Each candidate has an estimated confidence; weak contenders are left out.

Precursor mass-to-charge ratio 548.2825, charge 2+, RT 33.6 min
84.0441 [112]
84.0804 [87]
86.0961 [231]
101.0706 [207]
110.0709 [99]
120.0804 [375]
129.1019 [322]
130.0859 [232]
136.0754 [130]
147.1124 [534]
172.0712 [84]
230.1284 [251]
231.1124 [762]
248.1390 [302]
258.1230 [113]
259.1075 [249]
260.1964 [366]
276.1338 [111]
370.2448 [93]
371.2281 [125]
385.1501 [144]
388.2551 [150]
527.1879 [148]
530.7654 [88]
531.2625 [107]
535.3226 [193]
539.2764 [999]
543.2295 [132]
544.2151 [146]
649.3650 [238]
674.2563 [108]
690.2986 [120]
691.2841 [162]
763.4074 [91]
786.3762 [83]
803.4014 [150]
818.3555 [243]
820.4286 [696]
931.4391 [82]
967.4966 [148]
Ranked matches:
* QFGNNFQLK 99%
Chemical formula: C50H74N14O14
Precursor mass error: -0.4 ppm
Explained intensity: 79%
Cleavages seen: 8 of 8
Neutral mass: 1094.550 Da
Ion assignments:
539.2764 prec-H2O 2+
820.4286 y7
147.1124 y1
120.0804 imm F
260.1964 y2
129.1019 y1-H2O
248.1390 a2
259.1075 b2-NH3
818.3555 b7-H2O
649.3650 y5
130.0859 y1-NH3
86.0961 imm L/I
101.0706 a1
535.3226 y4
691.2841 b6-NH3
388.2551 y3
803.4014 y7-NH3
967.4966 y8
544.2151 b5-NH3
543.2295 b5-H2O
371.2281 y3-NH3
690.2986 b6-H2O
258.1230 b2-H2O
84.0441 imm Q-NH3
276.1338 b2
370.2448 y3-H2O
763.4074 y6
84.0804 imm K-NH3
172.0712 GN internal
931.4391 b8-H2O

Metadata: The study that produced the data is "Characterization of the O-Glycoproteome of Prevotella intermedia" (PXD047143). The specimen is from Prevotella intermedia ATCC 25611 = DSM 20706. Recorded for this sample: strain: ATCC 25611. Cleaved with trypsin. Acquisition was done on Orbitrap Fusion Lumos.